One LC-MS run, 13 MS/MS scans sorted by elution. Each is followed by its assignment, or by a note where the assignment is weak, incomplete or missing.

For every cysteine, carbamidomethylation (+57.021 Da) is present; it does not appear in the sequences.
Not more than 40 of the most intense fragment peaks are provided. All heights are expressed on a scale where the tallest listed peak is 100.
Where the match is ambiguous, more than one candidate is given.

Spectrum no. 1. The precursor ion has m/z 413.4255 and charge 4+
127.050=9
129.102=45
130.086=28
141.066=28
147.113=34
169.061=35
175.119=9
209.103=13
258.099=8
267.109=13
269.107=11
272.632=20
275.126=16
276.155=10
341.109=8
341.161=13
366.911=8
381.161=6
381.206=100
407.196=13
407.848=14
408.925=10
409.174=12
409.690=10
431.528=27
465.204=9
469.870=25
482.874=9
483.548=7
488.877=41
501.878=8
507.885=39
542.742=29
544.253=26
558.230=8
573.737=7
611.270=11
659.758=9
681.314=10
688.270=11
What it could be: no reliable match

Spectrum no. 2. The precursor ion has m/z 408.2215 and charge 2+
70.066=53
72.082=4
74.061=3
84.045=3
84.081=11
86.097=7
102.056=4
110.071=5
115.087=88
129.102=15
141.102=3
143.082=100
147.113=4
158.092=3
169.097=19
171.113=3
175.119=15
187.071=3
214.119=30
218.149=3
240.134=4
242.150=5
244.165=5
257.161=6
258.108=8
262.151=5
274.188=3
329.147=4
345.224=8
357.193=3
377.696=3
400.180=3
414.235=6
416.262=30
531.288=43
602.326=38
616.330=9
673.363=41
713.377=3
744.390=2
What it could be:
* AAAAPASTR	0.85
Peaks accounted for:
y(1): 175.12
y(5): 531.29
y(6): 602.33
y(7): 673.36
b(2): 143.08
b(3): 214.12
y(1)-17: 158.09
a(2): 115.09
internal-AP-28: 141.10
internal-AP: 169.10
internal-AAP: 240.13
P immonium: 70.07
T immonium: 74.06

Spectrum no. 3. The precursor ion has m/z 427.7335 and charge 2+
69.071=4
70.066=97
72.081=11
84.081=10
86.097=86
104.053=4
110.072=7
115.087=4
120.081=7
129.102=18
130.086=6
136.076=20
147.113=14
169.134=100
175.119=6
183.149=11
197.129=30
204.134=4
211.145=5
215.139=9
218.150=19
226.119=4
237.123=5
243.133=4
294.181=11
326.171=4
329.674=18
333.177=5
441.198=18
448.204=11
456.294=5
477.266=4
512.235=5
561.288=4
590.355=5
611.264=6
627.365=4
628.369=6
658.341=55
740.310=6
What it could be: unidentified

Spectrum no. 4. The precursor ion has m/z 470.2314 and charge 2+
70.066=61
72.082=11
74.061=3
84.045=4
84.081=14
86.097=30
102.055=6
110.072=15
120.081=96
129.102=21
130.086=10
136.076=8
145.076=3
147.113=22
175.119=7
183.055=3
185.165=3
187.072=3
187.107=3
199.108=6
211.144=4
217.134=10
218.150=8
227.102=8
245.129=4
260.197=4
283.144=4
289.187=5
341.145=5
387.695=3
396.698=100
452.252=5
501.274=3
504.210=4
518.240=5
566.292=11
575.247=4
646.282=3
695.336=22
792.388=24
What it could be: no confident match

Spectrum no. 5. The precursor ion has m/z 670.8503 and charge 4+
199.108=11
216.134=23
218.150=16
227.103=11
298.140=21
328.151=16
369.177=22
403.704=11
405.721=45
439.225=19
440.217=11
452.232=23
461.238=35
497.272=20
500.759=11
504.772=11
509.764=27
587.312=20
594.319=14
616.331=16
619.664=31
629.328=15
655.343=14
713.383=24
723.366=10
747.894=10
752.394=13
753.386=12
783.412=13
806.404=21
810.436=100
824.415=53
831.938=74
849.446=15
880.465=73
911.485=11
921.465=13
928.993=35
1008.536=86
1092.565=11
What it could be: no confident match

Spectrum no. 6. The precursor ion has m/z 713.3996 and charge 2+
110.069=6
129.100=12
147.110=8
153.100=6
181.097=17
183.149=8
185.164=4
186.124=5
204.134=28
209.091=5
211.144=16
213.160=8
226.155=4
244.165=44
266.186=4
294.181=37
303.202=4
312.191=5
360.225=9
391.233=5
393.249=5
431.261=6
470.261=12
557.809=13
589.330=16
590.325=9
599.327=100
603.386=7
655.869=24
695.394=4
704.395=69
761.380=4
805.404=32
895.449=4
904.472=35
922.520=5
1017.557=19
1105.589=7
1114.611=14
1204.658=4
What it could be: none found

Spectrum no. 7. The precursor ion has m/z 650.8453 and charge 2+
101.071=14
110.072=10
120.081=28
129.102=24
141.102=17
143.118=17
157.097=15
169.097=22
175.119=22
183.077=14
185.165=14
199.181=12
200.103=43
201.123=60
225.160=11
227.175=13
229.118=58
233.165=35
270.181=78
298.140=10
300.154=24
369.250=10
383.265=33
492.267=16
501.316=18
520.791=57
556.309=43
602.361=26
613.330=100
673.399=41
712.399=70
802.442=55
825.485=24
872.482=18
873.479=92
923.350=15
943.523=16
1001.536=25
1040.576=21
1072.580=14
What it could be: not identified

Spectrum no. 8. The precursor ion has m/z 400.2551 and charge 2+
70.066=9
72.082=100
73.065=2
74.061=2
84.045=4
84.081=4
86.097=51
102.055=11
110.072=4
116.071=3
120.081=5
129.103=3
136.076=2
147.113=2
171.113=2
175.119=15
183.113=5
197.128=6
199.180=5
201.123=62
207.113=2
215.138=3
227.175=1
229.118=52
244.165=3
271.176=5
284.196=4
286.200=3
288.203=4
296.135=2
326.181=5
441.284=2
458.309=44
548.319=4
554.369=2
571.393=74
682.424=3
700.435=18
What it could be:
* VEIGLLR	0.85
Peaks accounted for:
y(1): 175.12
y(2): 288.20
y(4): 458.31
y(5): 571.39
y(5)^2+: 286.20
y(6): 700.44
b(2): 229.12
y(2)-17: 271.18
y(4)-17: 441.28
y(5)-17: 554.37
y(6)-18: 682.42
a(2): 201.12
internal-IG: 171.11
internal-LL-28: 199.18
internal-LL: 227.18
internal-IGL: 284.20
V immonium: 72.08
E-18 immonium: 84.05
L/I immonium: 86.10
E immonium: 102.06

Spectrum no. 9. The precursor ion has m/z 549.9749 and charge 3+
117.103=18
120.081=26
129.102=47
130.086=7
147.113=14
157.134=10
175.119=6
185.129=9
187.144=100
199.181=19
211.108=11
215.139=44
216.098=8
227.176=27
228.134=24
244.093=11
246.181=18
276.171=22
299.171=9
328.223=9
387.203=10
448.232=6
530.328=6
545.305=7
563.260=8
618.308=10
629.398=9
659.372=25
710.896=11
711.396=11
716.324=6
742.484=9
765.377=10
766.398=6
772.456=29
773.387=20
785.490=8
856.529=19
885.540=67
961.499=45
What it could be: unknown

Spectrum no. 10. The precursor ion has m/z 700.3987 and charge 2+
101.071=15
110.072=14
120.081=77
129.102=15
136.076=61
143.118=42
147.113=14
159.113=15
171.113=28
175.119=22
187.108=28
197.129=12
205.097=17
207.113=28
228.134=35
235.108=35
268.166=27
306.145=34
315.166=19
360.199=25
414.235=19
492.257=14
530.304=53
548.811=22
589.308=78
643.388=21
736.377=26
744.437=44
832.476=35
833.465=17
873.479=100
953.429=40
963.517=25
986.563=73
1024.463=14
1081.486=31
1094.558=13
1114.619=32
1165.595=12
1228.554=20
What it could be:
* VSVQIEALGISGAR	0.90
Peaks accounted for:
y(1): 175.12
y(8): 744.44
y(9): 873.48
y(10): 986.56
y(11): 1114.62
b(2): 187.11
b(4): 414.24
y(11)-18^2+: 548.81
b(3)-18: 268.17
a(2): 159.11
internal-SVQ: 315.17
Q immonium: 101.07
Probably mixed in: YAAMMGVSTELVK [z=2] - y(1) 147.11, b(2) 235.11, b(3) 306.15, y(8) 832.48, y(9) 963.52, y(10) 1094.56, y(11) 1165.60

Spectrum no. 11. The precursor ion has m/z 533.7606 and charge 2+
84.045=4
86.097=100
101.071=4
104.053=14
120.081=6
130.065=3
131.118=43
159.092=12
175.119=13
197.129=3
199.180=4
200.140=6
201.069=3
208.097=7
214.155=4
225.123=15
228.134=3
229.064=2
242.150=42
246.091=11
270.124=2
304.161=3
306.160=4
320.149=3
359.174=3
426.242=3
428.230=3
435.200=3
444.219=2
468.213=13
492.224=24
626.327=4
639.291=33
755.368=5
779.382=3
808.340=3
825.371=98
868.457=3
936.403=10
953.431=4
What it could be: not identified

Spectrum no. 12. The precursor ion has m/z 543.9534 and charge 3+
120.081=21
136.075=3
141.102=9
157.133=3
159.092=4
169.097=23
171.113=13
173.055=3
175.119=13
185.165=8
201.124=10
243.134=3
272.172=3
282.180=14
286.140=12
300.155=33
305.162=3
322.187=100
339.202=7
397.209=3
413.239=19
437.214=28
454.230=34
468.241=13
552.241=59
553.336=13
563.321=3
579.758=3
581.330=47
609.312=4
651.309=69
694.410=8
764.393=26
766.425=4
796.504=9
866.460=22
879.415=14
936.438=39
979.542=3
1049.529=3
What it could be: no peptide assigned

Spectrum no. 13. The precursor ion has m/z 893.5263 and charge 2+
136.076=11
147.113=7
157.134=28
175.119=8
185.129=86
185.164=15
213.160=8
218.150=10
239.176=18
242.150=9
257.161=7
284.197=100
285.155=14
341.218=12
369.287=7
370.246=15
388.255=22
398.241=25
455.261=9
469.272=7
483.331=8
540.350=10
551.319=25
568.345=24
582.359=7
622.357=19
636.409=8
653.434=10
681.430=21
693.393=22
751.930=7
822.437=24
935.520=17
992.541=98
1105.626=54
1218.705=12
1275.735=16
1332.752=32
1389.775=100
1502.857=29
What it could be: none found

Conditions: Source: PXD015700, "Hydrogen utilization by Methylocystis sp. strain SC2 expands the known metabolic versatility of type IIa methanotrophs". Sample source (organism): Methylocystis hydrogenophila. The study tests whether the type IIa methanotroph Methylocystis sp. strain SC2 can use hydrogen together with methane to raise biomass and protein yield. Cultures were grown at different CH4/O2 ratios with or without added H2, and their proteomes were compared by label-free proteomics. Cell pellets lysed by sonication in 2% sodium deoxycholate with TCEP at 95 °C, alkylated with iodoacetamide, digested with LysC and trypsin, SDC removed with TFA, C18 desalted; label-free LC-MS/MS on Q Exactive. Recorded for this sample: strain: SC2; material: cells. The peptides result from digestion with trypsin. Spectrometer: Q Exactive.